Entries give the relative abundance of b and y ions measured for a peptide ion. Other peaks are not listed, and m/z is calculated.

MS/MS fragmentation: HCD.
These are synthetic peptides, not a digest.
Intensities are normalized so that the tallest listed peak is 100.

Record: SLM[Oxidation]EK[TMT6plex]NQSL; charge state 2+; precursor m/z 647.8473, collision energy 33
mz:538.784 int:100.0 b7++
mz:947.536 int:86.0 y6+
mz:834.459 int:79.0 b5+
mz:948.502 int:67.0 b6+
mz:818.493 int:64.0 y5+
mz:201.123 int:61.0 b2+
mz:474.755 int:45.0 b6++
mz:219.134 int:40.0 y2+
mz:582.300 int:38.0 b8++
mz:417.733 int:36.0 b5++
mz:547.789 int:35.0 y7++
mz:348.159 int:34.0 b3+
mz:1094.571 int:29.0 y7+
mz:132.102 int:20.0 y1+
mz:347.193 int:14.0 y3+
mz:461.235 int:13.0 y4+

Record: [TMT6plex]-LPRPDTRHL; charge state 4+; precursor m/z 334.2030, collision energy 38
mz:343.254 int:100.0 b1+
mz:404.748 int:85.0 b5++
mz:298.708 int:34.0 b3++
mz:132.102 int:24.0 y1+
mz:263.658 int:22.0 y4++
mz:269.161 int:12.0 y2+
mz:355.884 int:12.0 b7+++
mz:526.310 int:12.0 y4+
mz:425.262 int:9.0 y3+
mz:455.271 int:6.0 b6++
mz:641.337 int:6.0 y5+
mz:347.234 int:5.0 b4++
mz:496.275 int:5.0 y8++
mz:533.322 int:5.0 b7++
mz:738.389 int:5.0 y6+
mz:213.135 int:3.0 y3++
mz:369.698 int:2.0 y6++
mz:808.488 int:2.0 b5+

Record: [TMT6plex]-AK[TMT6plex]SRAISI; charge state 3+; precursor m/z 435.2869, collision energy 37
mz:301.207 int:100.0 b1+
mz:219.134 int:85.2 y2+
mz:132.102 int:59.3 y1+
mz:329.736 int:37.0 b2++
mz:373.252 int:37.0 b3++
mz:451.303 int:22.2 b4++
mz:486.821 int:18.5 b5++
mz:502.327 int:18.5 y7++
mz:543.363 int:11.1 b6++
mz:559.356 int:11.1 y5+
mz:646.388 int:7.4 y6+
mz:586.879 int:3.7 b7++

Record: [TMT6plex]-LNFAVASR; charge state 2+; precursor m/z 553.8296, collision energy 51
mz:457.297 int:100.0 b2+
mz:604.366 int:68.0 b3+
mz:175.119 int:61.0 y1+
mz:675.403 int:37.0 b4+
mz:343.254 int:33.0 b1+
mz:262.151 int:11.0 y2+
mz:503.294 int:7.0 y5+
mz:333.188 int:6.0 y3+
mz:650.362 int:5.0 y6+
mz:764.405 int:5.0 y7+
mz:432.257 int:4.0 y4+
mz:774.471 int:3.0 b5+

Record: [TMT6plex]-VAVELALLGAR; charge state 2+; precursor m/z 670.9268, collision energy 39
mz:329.239 int:100.0 b1+
mz:812.508 int:100.0 b6+
mz:1012.615 int:93.3 y10+
mz:628.387 int:80.0 b4+
mz:175.119 int:73.3 y1+
mz:400.276 int:73.3 b2+
mz:741.471 int:53.3 b5+
mz:713.467 int:46.7 y7+
mz:925.592 int:46.7 b7+
mz:499.344 int:33.3 b3+
mz:842.509 int:33.3 y8+
mz:600.383 int:26.7 y6+
mz:941.578 int:26.7 y9+
mz:303.178 int:13.3 y3+
mz:416.262 int:13.3 y4+
mz:529.346 int:13.3 y5+
mz:246.156 int:6.7 y2+
mz:1038.676 int:6.7 b8+
mz:1095.698 int:6.7 b9+
mz:1166.735 int:6.7 b10+

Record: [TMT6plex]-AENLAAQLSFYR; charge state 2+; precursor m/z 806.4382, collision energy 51
mz:544.293 int:100.0 b3+
mz:657.377 int:51.0 b4+
mz:430.250 int:46.0 b2+
mz:175.119 int:38.0 y1+
mz:301.207 int:37.0 b1+
mz:728.414 int:31.0 b5+
mz:799.451 int:9.0 b6+
mz:338.182 int:7.0 y2+
mz:485.251 int:4.0 y3+
mz:572.283 int:3.0 y4+
mz:927.510 int:2.0 b7+

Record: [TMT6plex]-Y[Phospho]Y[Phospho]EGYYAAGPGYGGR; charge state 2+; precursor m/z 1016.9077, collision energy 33
mz:473.200 int:100.0 b1+
mz:663.321 int:69.0 y7+
mz:845.272 int:57.0 b3+
mz:716.230 int:47.0 b2+
mz:289.162 int:44.0 y3+
mz:606.299 int:44.0 y6+
mz:734.358 int:42.0 y8+
mz:1370.495 int:40.0 b8+
mz:1299.457 int:39.0 b7+
mz:1065.357 int:33.0 b5+
mz:175.119 int:31.0 y1+
mz:1188.543 int:28.0 y12+
mz:1228.420 int:27.0 b6+
mz:1427.516 int:26.0 b9+
mz:1560.615 int:26.0 y14+
mz:805.395 int:23.0 y9+
mz:232.140 int:18.0 y2+
mz:452.225 int:18.0 y4+
mz:902.294 int:17.0 b4+
mz:968.458 int:15.0 y10+
mz:509.247 int:6.0 y5+
mz:1858.696 int:6.0 b14+
mz:1317.586 int:5.0 y13+
mz:1524.569 int:4.0 b10+

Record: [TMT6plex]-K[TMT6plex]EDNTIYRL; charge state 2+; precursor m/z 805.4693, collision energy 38
mz:779.441 int:100.0 y6+
mz:831.498 int:79.0 b3+
mz:523.798 int:67.0 b5++
mz:580.340 int:50.0 b6++
mz:739.922 int:44.0 b8++
mz:661.871 int:35.0 b7++
mz:587.428 int:22.0 b1+
mz:894.468 int:17.0 y7+
mz:716.471 int:16.0 b2+
mz:473.274 int:13.0 b4++
mz:451.266 int:11.0 y3+
mz:1322.736 int:11.0 b7+
mz:288.203 int:10.0 y2+
mz:1023.511 int:10.0 y8+
mz:1046.588 int:10.0 b5+
mz:1159.672 int:10.0 b6+
mz:945.541 int:9.0 b4+
mz:665.398 int:7.0 y5+
mz:564.350 int:6.0 y4+

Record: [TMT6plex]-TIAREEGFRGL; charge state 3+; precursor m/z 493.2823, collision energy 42
mz:444.302 int:100.0 b2+
mz:331.218 int:93.0 b1+
mz:549.314 int:58.0 y5+
mz:493.777 int:52.0 b7++
mz:515.339 int:42.0 b3+
mz:132.102 int:36.0 y1+
mz:336.224 int:33.0 b4++
mz:465.266 int:33.0 b6++
mz:189.123 int:31.0 y2+
mz:678.357 int:26.0 y6+
mz:807.400 int:23.0 y7+
mz:567.311 int:22.0 b8++
mz:345.224 int:19.0 y3+
mz:517.773 int:16.0 y9++
mz:574.315 int:10.0 y10++
mz:492.293 int:9.0 y4+
mz:400.745 int:8.0 b5++
mz:482.254 int:5.0 y8++
mz:246.650 int:1.0 y4++
mz:275.161 int:1.0 y5++
mz:986.547 int:1.0 b7+
mz:1133.615 int:1.0 b8+

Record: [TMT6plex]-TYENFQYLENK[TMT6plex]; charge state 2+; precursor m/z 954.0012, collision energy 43
mz:331.218 int:100.0 b1+
mz:737.367 int:76.0 b4+
mz:623.324 int:70.0 b3+
mz:490.319 int:55.0 y2+
mz:376.276 int:50.0 y1+
mz:494.281 int:48.0 b2+
mz:884.435 int:38.0 b5+
mz:1012.494 int:37.0 b6+
mz:619.361 int:30.0 y3+
mz:732.445 int:23.0 y4+
mz:895.509 int:16.0 y5+
mz:1175.557 int:13.0 b7+
mz:1023.567 int:4.0 y6+
mz:1288.641 int:4.0 b8+
mz:1170.636 int:3.0 y7+
mz:1284.679 int:2.0 y8+
mz:1417.684 int:2.0 b9+

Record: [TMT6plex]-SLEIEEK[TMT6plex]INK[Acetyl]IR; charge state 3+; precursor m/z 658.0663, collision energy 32
mz:644.382 int:100.0 b7++
mz:175.119 int:93.0 y1+
mz:586.372 int:92.0 y7++
mz:521.850 int:71.0 y6++
mz:842.998 int:71.0 b10++
mz:707.435 int:68.0 y9++
mz:899.540 int:68.0 b11++
mz:559.329 int:61.0 b3+
mz:700.924 int:51.0 b8++
mz:757.945 int:43.0 b9++
mz:317.202 int:35.0 b1+
mz:828.498 int:34.0 y11++
mz:801.456 int:33.0 b5+
mz:672.413 int:22.0 b4+
mz:650.893 int:21.0 y8++
mz:771.956 int:18.0 y10++
mz:930.498 int:18.0 b6+
mz:572.352 int:17.0 y4+
mz:430.286 int:16.0 b2+
mz:685.436 int:16.0 y5+
mz:288.203 int:9.0 y2+
mz:458.309 int:7.0 y3+

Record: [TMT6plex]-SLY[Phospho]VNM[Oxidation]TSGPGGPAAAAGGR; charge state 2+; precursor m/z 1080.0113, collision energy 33
mz:1025.512 int:100.0 y13+
mz:938.480 int:90.0 y12+
mz:881.459 int:76.0 y11+
mz:317.202 int:70.0 b1+
mz:772.384 int:64.0 b4+
mz:673.316 int:63.0 b3+
mz:430.286 int:61.0 b2+
mz:360.199 int:52.0 y4+
mz:431.236 int:49.0 y5+
mz:670.363 int:49.0 y8+
mz:1126.560 int:49.0 y14+
mz:289.162 int:45.0 y3+
mz:886.427 int:45.0 b5+
mz:502.273 int:43.0 y6+
mz:727.385 int:35.0 y9+
mz:1387.638 int:31.0 y16+
mz:1134.510 int:30.0 b7+
mz:1033.463 int:28.0 b6+
mz:175.119 int:23.0 y1+
mz:1489.660 int:13.0 b12+
mz:232.140 int:12.0 y2+
mz:1273.595 int:11.0 y15+
mz:1278.564 int:11.0 b9+
mz:784.406 int:10.0 y10+
mz:1486.707 int:10.0 y17+
mz:1729.736 int:10.0 y18+
mz:573.310 int:7.0 y7+
mz:1432.638 int:7.0 b11+
mz:1842.820 int:7.0 y19+

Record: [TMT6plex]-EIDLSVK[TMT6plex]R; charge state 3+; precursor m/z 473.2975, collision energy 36
mz:416.284 int:100.0 y5++
mz:587.324 int:68.0 b3+
mz:175.119 int:18.0 y1+
mz:622.387 int:16.0 b7++
mz:359.213 int:11.0 b1+
mz:530.340 int:9.0 y7++
mz:700.408 int:8.0 b4+
mz:787.440 int:8.0 b5+
mz:472.297 int:6.0 b2+
mz:359.742 int:3.0 y4++
mz:266.692 int:2.0 y2++
mz:316.226 int:2.0 y3++
mz:886.508 int:2.0 b6+
mz:946.588 int:2.0 y6+
mz:718.477 int:1.0 y4+
mz:831.561 int:1.0 y5+
mz:1059.672 int:1.0 y7+

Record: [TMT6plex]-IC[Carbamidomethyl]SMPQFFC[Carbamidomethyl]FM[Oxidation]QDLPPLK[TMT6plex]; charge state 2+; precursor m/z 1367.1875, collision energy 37
mz:683.465 int:100.0 y4+
mz:721.357 int:31.0 b4+
mz:590.317 int:26.0 b3+
mz:376.276 int:23.0 y1+
mz:586.413 int:22.0 y3+
mz:343.254 int:16.0 b1+
mz:796.549 int:16.0 y5+
mz:503.285 int:12.0 b2+
mz:946.469 int:10.0 b6+
mz:1093.537 int:7.0 b7+
mz:1240.606 int:4.0 b8+
mz:489.360 int:3.0 y2+
mz:911.576 int:3.0 y6+
mz:818.410 int:2.0 b5+
mz:1039.635 int:2.0 y7+
mz:1400.636 int:2.0 b9+